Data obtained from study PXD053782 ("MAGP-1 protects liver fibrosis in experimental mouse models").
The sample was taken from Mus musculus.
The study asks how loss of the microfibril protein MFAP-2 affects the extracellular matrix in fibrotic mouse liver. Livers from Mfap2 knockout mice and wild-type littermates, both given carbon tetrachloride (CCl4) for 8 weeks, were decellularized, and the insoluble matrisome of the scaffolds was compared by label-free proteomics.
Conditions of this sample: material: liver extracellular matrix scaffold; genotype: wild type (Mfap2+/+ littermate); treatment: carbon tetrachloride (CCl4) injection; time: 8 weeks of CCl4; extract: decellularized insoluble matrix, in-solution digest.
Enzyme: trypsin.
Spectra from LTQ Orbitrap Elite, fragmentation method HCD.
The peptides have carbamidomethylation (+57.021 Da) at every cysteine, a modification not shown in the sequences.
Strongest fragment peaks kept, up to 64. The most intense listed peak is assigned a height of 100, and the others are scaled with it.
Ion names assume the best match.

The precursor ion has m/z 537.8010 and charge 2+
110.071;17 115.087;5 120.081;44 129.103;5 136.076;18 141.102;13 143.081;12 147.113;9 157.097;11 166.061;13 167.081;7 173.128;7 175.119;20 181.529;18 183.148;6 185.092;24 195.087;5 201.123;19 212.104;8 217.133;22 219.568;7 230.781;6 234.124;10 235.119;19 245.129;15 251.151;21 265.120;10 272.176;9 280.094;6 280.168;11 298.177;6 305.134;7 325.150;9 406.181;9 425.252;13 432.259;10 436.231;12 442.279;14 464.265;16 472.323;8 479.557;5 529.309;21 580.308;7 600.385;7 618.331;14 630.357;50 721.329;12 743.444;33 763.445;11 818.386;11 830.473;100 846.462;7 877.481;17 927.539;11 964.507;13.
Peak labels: 120.081 is F immonium | 157.097 is int PS-CO | 167.081 is int PS-H2O | 173.128 is int SL-CO | 175.119 is y1 | 185.092 is int PS | 201.123 is int SL | 217.133 is a2 | 245.129 is b2 | 280.168 is int PSL-H2O | 298.177 is int PSL | 425.252 is y4-NH3 | 442.279 is y4 | 464.265 is y9 2+ | 529.309 is y5 | 630.357 is y6 | 743.444 is y7 | 830.473 is y8 | 927.539 is y9
Assignment: FPSLTSPGLR (0.99)
PTMs: none; Formula: C49H79N13O14; Precursor error: +0.5 ppm; Source protein: NHS-like protein 2 (Nhsl2, B1AXH1); Residues: 336-345; Species: Mus musculus; Residues the ladder does not order: P7-L9